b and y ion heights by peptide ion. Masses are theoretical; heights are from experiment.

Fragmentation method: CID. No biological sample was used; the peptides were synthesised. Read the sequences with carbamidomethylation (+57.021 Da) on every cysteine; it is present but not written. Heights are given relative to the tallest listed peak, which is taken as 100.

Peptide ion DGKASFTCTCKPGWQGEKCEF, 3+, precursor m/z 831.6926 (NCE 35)
<pre>
1096.964 | 100 [y18++];
1061.445 | 63 [y17++];
813.856 | 40 [y13++];
1017.929 | 32 [y16++];
944.395 | 27 [y15++];
1237.531 | 25 [y10];
798.850 | 17 [b14++];
769.319 | 16 [y6];
1019.959 | 14 [b18++];
893.871 | 11 [y14++];
955.912 | 11 [b17++];
683.316 | 9 [y11++];
372.188 | 8 [b4];
583.254 | 8 [y4];
862.880 | 7 [b15++];
867.367 | 7 [b8];
1099.974 | 7 [b19++];
1128.445 | 7 [b10];
1256.540 | 7 [b11];
455.159 | 6 [y3];
606.288 | 6 [b6];
619.269 | 6 [y10++];
705.811 | 6 [b13++];
763.332 | 6 [y12++];
459.220 | 5 [b5];
570.743 | 5 [y9++];
707.336 | 5 [b7];
968.414 | 5 [b9];
354.172 | 4 [b7++];
628.774 | 4 [b11++];
677.300 | 4 [b12++];
1140.478 | 4 [y9];
1164.496 | 4 [b20++];
301.151 | 3 [b3];
712.297 | 3 [y5];
434.187 | 2 [b8++];
891.390 | 2 [b16++];
1083.456 | 2 [y8];
1365.626 | 2 [y11];
484.711 | 1 [b9++];
542.232 | 1 [y8++];
897.377 | 1 [y7];
1353.593 | 1 [b12]
</pre>

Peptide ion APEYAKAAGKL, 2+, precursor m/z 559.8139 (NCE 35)
<pre>
524.295 | 100 [y10++];
459.293 | 52 [y5];
494.267 | 35 [b10++];
821.488 | 23 [y8];
658.425 | 20 [y7];
950.531 | 16 [y9];
532.240 | 11 [b5];
587.388 | 11 [y6];
802.409 | 10 [b8];
298.140 | 9 [b3];
475.769 | 9 [y9++];
461.203 | 8 [b4];
859.431 | 6 [b9];
317.218 | 5 [y3];
388.255 | 5 [y4];
660.335 | 5 [b6];
731.372 | 4 [b7];
169.097 | 3 [b2];
260.197 | 2 [y2];
329.716 | 2 [y7++];
411.248 | 2 [y8++];
987.526 | 2 [b10]
</pre>

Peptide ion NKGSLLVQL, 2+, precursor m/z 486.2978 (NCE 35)
<pre>
712.435 | 100 [b7];
420.751 | 83 [b8++];
613.367 | 63 [b6];
356.721 | 46 [b7++];
260.160 | 44 [y2];
243.145 | 34 [b2];
840.494 | 31 [b8];
359.229 | 29 [y3];
500.283 | 18 [b5];
729.451 | 14 [y7];
472.313 | 13 [y4];
387.199 | 11 [b4];
585.397 | 10 [y5];
307.187 | 1 [b6++]
</pre>

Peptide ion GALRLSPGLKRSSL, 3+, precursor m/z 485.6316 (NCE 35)
<pre>
429.264 | 100 [y8++];
662.396 | 86 [b13++];
598.367 | 59 [b6];
462.267 | 48 [y4];
590.362 | 45 [y5];
663.914 | 38 [y12++];
352.227 | 28 [y6++];
433.266 | 28 [b9++];
618.880 | 28 [b12++];
752.441 | 28 [b8];
398.251 | 17 [b4];
472.780 | 17 [y9++];
760.468 | 17 [y7];
607.372 | 14 [y11++];
857.520 | 14 [y8];
865.525 | 14 [b9];
199.629 | 10 [b4++];
242.150 | 10 [b3];
348.214 | 10 [b7++];
376.724 | 10 [b8++];
703.446 | 10 [y6];
295.685 | 7 [y5++];
299.687 | 7 [b6++];
380.737 | 7 [y7++];
511.335 | 7 [b5];
529.322 | 7 [y10++];
575.364 | 7 [b11++];
219.134 | 3 [y2];
256.171 | 3 [b5++];
306.166 | 3 [y3];
699.433 | 3 [y13++]
</pre>

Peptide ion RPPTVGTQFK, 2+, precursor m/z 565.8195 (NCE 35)
<pre>
837.458 | 100 [b8];
984.526 | 62 [b9];
974.531 | 45 [y9];
294.181 | 29 [y2];
709.399 | 22 [b7];
551.330 | 21 [b5];
492.767 | 19 [b9++];
487.769 | 15 [y9++];
355.203 | 12 [b7++];
452.262 | 12 [b4];
608.352 | 12 [b6];
276.169 | 10 [b5++];
580.309 | 10 [y5];
523.287 | 9 [y4];
419.233 | 8 [b8++];
877.478 | 8 [y8];
679.377 | 7 [y6];
254.161 | 5 [b2];
422.240 | 3 [y3];
439.243 | 3 [y8++];
780.425 | 3 [y7]
</pre>

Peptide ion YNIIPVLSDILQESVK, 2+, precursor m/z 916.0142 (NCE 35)
<pre>
1327.747 | 100 [y12];
391.198 | 23 [b3];
504.282 | 14 [b4];
1018.542 | 13 [y9];
664.377 | 12 [y12++];
278.114 | 10 [b2];
1131.626 | 8 [y10];
931.509 | 7 [y8];
720.919 | 6 [y13++];
813.487 | 6 [b7];
900.519 | 5 [b8];
816.483 | 4 [y7];
1440.831 | 4 [y13];
700.403 | 3 [b6];
703.398 | 2 [y6];
1230.694 | 2 [y11];
1241.714 | 2 [b11];
1369.773 | 2 [b12];
462.256 | 1 [y4];
590.314 | 1 [y5];
777.461 | 1 [y14++];
1015.546 | 1 [b9]
</pre>

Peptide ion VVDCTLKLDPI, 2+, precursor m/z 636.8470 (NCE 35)
<pre>
1044.539 | 100 [b9];
229.155 | 56 [y2];
571.300 | 31 [b10++];
537.779 | 18 [y9++];
929.512 | 14 [b8];
1074.550 | 14 [y9];
585.361 | 13 [y5];
688.333 | 11 [b6];
522.773 | 9 [b9++];
799.492 | 7 [y7];
816.428 | 7 [b7];
344.182 | 6 [y3];
408.718 | 6 [b7++];
587.313 | 6 [y10++];
575.249 | 5 [b5];
698.445 | 5 [y6];
199.144 | 3 [b2];
465.260 | 3 [b8++];
474.202 | 3 [b4];
349.726 | 2 [y6++];
457.266 | 2 [y4];
959.523 | 2 [y8];
1141.592 | 1 [b10]
</pre>

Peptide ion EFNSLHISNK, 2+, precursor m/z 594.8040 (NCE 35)
<pre>
348.188 | 100 [y3];
461.272 | 85 [y4];
912.490 | 77 [y8];
841.420 | 66 [b7];
711.415 | 61 [y6];
530.283 | 57 [y9++];
798.447 | 55 [y7];
456.749 | 53 [y8++];
728.336 | 41 [b6];
1042.495 | 20 [b9];
598.331 | 19 [y5];
928.452 | 14 [b8];
277.118 | 13 [b2];
261.156 | 12 [y2];
391.161 | 9 [b3];
478.193 | 8 [b4];
399.727 | 5 [y7++];
521.751 | 5 [b9++]
</pre>

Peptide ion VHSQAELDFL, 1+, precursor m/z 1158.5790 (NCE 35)
<pre>
1027.484 | 100 [b9];
880.416 | 67 [b8];
765.389 | 28 [b7];
652.305 | 16 [b6];
523.262 | 6 [b5];
922.452 | 5 [y8];
1059.510 | 4 [y9];
452.225 | 3 [b4];
835.420 | 3 [y7];
636.324 | 1 [y5]
</pre>

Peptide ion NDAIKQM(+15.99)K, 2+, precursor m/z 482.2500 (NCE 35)
<pre>
367.715 | 100 [y6++];
301.114 | 95 [b3];
550.302 | 90 [y4];
230.077 | 61 [b2];
663.386 | 57 [y5];
734.423 | 44 [y6];
425.229 | 34 [y7++];
422.207 | 26 [y3];
414.198 | 25 [b4];
335.680 | 21 [b6++];
670.352 | 20 [b6];
294.148 | 11 [y2];
817.387 | 11 [b7];
275.655 | 6 [y4++];
147.113 | 5 [y1];
332.197 | 4 [y5++];
542.293 | 4 [b5];
409.197 | 3 [b7++];
849.450 | 2 [y7]
</pre>

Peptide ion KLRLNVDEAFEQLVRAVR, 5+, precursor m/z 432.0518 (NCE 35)
<pre>
520.298 | 100 [b9++];
485.793 | 77 [y8++];
559.327 | 46 [y9++];
421.272 | 32 [y7++];
484.780 | 30 [b8++];
373.221 | 27 [y9+++];
593.833 | 20 [b10++];
357.243 | 9 [y6++];
300.701 | 7 [y5++];
594.846 | 5 [y10++];
511.371 | 4 [b4];
324.198 | 3 [y8+++];
396.900 | 3 [y10+++];
722.383 | 3 [b12++];
251.166 | 2 [y4++];
347.201 | 2 [b9+++];
420.259 | 2 [b7++];
439.238 | 2 [b11+++];
658.354 | 2 [b11++];
659.367 | 2 [y11++];
481.925 | 1 [b12+++];
519.619 | 1 [b13+++]
</pre>

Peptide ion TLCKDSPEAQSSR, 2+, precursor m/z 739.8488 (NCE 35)
<pre>
632.783 | 100 [y11++];
976.433 | 80 [y9];
861.406 | 77 [y8];
774.374 | 57 [y7];
618.292 | 30 [b5];
1104.528 | 28 [y10];
548.279 | 18 [y5];
705.324 | 17 [b6];
552.768 | 14 [y10++];
1264.559 | 9 [y11];
349.183 | 7 [y3];
477.242 | 7 [y4];
375.170 | 6 [b3];
689.325 | 6 [y12++];
931.419 | 6 [b8];
677.321 | 4 [y6];
1002.456 | 4 [b9];
1130.515 | 4 [b10];
503.265 | 3 [b4];
262.151 | 1 [y2];
1217.547 | 1 [b11];
1304.579 | 1 [b12]
</pre>

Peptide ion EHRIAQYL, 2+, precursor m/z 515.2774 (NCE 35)
<pre>
449.730 | 100 [b7++];
295.165 | 47 [y2];
735.390 | 34 [b6];
368.198 | 16 [b6++];
423.210 | 16 [b3];
607.331 | 16 [b5];
763.446 | 16 [y6];
450.756 | 12 [y7++];
267.109 | 6 [b2];
536.294 | 6 [b4];
494.261 | 3 [y4];
898.453 | 3 [b7]
</pre>

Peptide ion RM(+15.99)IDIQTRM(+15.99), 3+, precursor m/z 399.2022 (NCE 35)
<pre>
387.202 | 100 [b6++];
532.255 | 20 [b4];
323.173 | 17 [b5++];
423.202 | 17 [y3];
266.631 | 11 [b4++];
551.261 | 10 [y4];
276.134 | 7 [y4++];
645.339 | 7 [b5];
515.777 | 5 [b8++];
332.676 | 4 [y5++];
322.154 | 3 [y2];
437.726 | 3 [b7++];
166.053 | 2 [y1];
390.189 | 2 [y6++];
304.144 | 1 [b2];
417.228 | 1 [b3]
</pre>